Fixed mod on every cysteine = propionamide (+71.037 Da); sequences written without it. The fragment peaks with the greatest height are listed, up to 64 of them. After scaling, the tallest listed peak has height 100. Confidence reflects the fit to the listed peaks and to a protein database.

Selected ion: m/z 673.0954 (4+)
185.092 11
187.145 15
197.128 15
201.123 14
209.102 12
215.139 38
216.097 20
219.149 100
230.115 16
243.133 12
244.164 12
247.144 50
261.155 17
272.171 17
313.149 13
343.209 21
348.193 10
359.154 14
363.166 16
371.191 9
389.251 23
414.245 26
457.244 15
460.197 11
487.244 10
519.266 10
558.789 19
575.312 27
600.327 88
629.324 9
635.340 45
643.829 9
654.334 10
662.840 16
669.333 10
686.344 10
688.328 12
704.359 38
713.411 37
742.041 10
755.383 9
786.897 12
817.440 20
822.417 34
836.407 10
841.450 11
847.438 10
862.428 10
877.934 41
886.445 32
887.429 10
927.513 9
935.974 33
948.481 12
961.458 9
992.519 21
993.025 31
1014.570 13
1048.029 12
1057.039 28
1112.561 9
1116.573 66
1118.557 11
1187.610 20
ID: VFTTQELVQAFTHAPAMLEADKGGK
Estimated confidence: very strong, 99%
Modified residues: none | Error: -2.1 ppm | Backbone bonds with an ion: 17 of 24 | From protein: Activator of 90 kDa heat shock protein ATPase homolog 1 (AHSA1, Q3T0G3) | Taxon: Bos taurus
Fragment assignments: HA internal 209.102 | a2 219.149 | TQ internal 230.115 | b2 247.144 | y3 261.155 | b3 348.193 | TQE internal 359.154 | QEL internal 371.191 | y4 389.251 | y11++ 558.789 | y6 575.312 | y13++ 662.840 | y7-H2O 686.344 | b6-H2O 688.328 | y7 704.359 | y15++ 786.897 | y8 817.440 | y16++ 822.417 | y17-NH3++ 877.934 | y17++ 886.445 | y18++ 935.974 | y9 948.481 | y19++ 992.519 | y19++ 13C 993.025 | y20-H2O++ 1048.029 | y20++ 1057.039 | y21-NH3++ 1112.561 | y11 1116.573 | y12 1187.610
Apparently also in the isolation window: ELDSGLAESVSTLIWAAPR, 3+, precursor 672.35. Ions: b2 243.133 | y2 272.171 | y3 343.209 | y4 414.245 | y5 600.327 | y6 713.411 | y9 1014.570

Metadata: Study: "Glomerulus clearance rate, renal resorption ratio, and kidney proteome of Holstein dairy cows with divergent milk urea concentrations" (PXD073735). The biological source of the sample is Bos taurus. Sample conditions: strain: German Holstein; material: kidney cortex and medulla; medium: total mixed ration, 15% crude protein. Enzymatic digestion was performed using trypsin. Run on Q Exactive HF.